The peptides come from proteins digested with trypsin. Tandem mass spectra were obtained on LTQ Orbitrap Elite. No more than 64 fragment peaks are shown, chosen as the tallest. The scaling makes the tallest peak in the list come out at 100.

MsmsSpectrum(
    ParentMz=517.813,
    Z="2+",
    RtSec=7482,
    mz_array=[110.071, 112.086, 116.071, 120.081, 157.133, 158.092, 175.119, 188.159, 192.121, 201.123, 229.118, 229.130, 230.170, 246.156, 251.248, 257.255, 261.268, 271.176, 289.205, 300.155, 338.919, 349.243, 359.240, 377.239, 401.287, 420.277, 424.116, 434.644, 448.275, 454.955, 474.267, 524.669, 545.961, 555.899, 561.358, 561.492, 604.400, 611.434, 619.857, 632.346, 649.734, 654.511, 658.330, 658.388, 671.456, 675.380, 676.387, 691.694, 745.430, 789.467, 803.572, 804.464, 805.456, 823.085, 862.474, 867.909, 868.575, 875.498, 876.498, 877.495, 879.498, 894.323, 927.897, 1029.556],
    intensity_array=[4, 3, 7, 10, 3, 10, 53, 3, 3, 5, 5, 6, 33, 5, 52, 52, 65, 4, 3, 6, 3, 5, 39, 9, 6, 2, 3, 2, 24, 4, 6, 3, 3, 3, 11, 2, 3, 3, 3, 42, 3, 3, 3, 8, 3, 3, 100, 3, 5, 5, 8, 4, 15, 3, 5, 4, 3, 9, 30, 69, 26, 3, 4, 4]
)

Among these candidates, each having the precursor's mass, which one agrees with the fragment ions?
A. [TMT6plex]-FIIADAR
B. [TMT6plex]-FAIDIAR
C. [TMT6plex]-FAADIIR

B, sequence [TMT6plex]-FAIDIAR. The matched b and y ions number 5 for A, 10 for B and 5 for C.

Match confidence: almost certain
Explained peaks: [(175.119, "y1"), (246.156, "y2"), (359.240, "y3"), (474.267, "y4"), (658.388, "y6"), (377.239, "b1"), (448.275, "b2"), (561.358, "b3"), (676.387, "b4"), (789.467, "b5"), (158.092, "y1-NH3"), (229.130, "y2-NH3"), (349.243, "a1"), (420.277, "a2"), (300.155, "AID internal"), (112.086, "immonium R-NH3"), (120.081, "immonium F"), (230.170, "tag ion")]